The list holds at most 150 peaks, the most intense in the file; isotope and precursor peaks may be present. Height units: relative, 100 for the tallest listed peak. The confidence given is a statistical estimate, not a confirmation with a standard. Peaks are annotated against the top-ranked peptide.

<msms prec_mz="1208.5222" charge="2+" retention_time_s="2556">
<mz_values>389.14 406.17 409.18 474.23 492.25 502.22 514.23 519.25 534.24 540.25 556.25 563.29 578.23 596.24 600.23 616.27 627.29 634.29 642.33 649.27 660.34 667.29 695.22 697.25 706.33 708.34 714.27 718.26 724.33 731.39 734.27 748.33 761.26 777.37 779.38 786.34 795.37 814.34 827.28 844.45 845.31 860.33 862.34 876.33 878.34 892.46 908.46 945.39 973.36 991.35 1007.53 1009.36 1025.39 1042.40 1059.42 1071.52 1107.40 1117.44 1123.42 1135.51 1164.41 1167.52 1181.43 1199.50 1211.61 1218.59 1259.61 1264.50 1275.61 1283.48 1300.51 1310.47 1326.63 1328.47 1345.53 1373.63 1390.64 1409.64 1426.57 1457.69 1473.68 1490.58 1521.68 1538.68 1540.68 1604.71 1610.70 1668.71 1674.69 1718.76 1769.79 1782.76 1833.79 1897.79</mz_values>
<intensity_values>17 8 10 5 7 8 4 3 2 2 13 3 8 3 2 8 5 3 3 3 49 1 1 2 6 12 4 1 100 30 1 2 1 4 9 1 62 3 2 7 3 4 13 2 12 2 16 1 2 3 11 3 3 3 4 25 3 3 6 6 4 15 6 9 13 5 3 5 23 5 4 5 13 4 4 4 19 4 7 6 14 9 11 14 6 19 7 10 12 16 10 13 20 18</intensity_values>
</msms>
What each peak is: b3-NH3 389.14; b3 406.17; y3 409.18; y4-CH4SO 492.25; b4-NH3 502.22; b4 519.25; y4 556.25; y5-CH4SO 563.29; int PAFM(+15.99)D 578.23; b5-H2O 616.27; y5 627.29; b5 634.29; y6-CH4SO 660.34; y6-H2O 706.33; y6 724.33; b6 748.33; y7-H2O 777.37; y7 795.37; b7-NH3 878.34; y8 908.46; y9-CH4SO 1007.53; b8-NH3 1009.36; y9 1071.52; b9-H2O 1123.42; y19-H2O^2 1135.51; b10-NH3 1181.43; precursor-H2O^2 1199.50; y11-CH4SO 1211.61; y10 1218.59; y11 1275.61; b11-NH3 1328.47; b11 1345.53; y12-NH3 1373.63; y12 1390.64; y13-CH4SO 1457.69; b12-H2O 1490.58; y13 1521.68; y14 1668.71; b14-H2O 1674.69; y15-CH4SO 1718.76; y15 1782.76; y16-CH4SO 1833.79; y16 1897.79
First choice: QYNLDNM(+15.99)MDGFYIAPAFM(+15.99)DK
Probability correct: 0.95
Modified residues: oxidation on M7 and oxidation on M18
Mass error: +3.2 ppm
Matched intensity: 68%
Bonds covered: 15 of 19
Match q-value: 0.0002
Order not shown by the fragments: Q1-N3, M18-K20

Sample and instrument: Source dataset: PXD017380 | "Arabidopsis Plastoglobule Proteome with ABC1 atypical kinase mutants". Sampled organism(s): Arabidopsis thaliana. Thylakoids pelleted from leaf homogenate; plastoglobules released by sonication and floated on sucrose, lyophilized; SDS-PAGE, lanes cut into 7 or 9 slices, in-gel trypsin digestion; label-free nano-LC-MS/MS on Q Exactive. The sample: strain: Col-0; time: 2.5 weeks growth; medium: soil, 16 hour photoperiod. Digested with trypsin. Analysis was carried out on Q Exactive.